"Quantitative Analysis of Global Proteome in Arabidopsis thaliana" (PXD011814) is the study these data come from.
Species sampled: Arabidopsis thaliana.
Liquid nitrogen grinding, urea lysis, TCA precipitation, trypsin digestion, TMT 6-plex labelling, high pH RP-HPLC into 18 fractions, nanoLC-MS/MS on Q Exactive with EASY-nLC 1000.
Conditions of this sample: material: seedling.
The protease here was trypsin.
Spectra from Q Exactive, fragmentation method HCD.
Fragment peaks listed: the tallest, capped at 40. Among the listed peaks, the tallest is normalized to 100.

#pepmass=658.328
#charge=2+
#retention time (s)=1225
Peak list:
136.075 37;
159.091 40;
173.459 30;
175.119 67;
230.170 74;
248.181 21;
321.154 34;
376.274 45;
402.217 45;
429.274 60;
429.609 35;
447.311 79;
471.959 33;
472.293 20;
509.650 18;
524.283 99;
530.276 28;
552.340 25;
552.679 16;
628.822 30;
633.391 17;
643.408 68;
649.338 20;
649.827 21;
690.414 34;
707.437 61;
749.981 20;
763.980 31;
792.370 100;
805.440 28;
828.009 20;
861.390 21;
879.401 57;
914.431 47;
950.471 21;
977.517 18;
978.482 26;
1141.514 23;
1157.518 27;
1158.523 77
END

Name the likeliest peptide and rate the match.
[TMT6plex]-GDQFDSVYR (secure)

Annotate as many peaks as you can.
136.075	imm(Y)
175.119	y1
230.170	whole tag
321.154	y2-NH3
402.217	b2
524.283	y4
530.276	b3
792.370	b5
861.390	b6-H2O
879.401	b6
914.431	y7